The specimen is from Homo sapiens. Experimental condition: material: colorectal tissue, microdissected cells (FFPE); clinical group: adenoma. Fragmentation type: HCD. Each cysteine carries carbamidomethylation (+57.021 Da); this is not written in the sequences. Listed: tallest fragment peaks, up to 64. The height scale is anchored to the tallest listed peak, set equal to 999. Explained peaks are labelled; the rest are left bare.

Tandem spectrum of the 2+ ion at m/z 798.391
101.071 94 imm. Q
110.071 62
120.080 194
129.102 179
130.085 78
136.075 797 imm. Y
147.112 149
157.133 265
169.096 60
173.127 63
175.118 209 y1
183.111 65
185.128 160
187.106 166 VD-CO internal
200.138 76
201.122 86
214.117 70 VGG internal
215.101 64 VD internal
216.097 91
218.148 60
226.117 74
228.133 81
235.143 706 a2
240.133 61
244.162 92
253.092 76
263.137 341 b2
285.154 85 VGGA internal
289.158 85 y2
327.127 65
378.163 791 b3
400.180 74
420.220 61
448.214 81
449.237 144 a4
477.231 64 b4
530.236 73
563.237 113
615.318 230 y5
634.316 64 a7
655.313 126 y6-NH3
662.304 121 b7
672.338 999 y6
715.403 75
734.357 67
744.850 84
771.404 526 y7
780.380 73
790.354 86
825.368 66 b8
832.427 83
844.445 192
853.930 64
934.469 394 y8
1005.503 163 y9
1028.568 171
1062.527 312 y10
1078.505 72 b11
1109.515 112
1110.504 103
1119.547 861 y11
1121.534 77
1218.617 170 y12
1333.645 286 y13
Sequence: YVDVGGAYVGPTQNR (very strong, 99%)
Calculated monoisotopic mass: 1594.7740 Da | Bond coverage: 12 of 14 | Observed mass: 1594.767 Da | Order not fixed by the main ion series: Y1-V2, T12-Q13